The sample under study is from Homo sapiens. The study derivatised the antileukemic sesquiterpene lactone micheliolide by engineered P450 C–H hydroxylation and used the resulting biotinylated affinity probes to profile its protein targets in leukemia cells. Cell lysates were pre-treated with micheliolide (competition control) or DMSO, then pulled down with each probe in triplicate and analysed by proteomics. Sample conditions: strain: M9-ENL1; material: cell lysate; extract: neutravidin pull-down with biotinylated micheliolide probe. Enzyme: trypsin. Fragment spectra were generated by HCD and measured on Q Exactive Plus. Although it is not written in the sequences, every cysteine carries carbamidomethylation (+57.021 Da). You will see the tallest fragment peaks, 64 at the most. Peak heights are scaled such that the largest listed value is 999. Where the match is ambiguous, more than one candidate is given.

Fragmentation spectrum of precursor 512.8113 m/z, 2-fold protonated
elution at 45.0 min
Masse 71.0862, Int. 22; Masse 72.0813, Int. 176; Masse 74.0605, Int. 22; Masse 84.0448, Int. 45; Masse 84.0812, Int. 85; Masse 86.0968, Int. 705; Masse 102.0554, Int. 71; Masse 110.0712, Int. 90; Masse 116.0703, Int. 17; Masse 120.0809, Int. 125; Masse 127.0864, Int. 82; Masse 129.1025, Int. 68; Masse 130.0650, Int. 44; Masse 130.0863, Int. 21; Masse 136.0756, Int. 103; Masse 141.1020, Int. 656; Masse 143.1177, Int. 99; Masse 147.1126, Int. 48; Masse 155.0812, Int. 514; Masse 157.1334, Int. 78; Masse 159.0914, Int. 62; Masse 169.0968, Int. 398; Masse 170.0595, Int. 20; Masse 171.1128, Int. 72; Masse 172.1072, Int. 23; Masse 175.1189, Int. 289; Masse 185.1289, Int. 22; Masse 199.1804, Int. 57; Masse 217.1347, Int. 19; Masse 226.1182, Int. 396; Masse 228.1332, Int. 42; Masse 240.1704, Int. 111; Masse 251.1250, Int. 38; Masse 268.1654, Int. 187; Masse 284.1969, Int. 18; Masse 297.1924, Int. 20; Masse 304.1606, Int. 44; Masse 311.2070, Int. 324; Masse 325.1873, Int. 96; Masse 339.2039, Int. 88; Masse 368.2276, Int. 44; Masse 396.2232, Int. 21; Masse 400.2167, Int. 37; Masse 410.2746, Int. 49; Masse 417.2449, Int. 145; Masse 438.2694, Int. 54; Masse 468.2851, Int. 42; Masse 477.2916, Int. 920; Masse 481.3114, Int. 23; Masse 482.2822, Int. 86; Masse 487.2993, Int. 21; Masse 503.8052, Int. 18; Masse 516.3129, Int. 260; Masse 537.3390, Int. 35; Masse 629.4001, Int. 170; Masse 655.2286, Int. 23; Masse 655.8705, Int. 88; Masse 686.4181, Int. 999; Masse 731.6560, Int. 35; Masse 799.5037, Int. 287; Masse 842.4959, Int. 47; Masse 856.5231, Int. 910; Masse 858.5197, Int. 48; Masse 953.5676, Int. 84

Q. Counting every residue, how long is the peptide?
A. 10 residues.

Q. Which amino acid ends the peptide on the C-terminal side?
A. Arginine [R].

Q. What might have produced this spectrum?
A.
  APGLGLVLER (0.99)

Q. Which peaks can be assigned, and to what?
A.
175.1189 y1
304.1606 y2
417.2449 y3
516.3129 y4
629.4001 y5
686.4181 y6
799.5037 y7
856.5231 y8
953.5676 y9
477.2916 y9^2
169.0968 b2
226.1182 b3
339.2039 b4
396.2232 b5
400.2167 y3-17
468.2851 y9-18^2
141.1020 a2
311.2070 a4
368.2276 a5
503.8052 precursor-18^2
127.0864 internal PG-28
143.1177 internal GL-28
155.0812 internal PG
171.1128 internal GL
228.1332 internal GLG
268.1654 internal PGL
284.1969 internal LGL
325.1873 internal PGLG
438.2694 internal PGLGL
537.3390 internal PGLGLV
72.0813 imm V
84.0448 imm E-18
86.0968 imm L/I
102.0554 imm E

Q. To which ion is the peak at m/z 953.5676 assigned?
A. The peak at m/z 953.5676 is assigned to y9, which represents the last 9 residues (PGLGLVLER), charge 1+.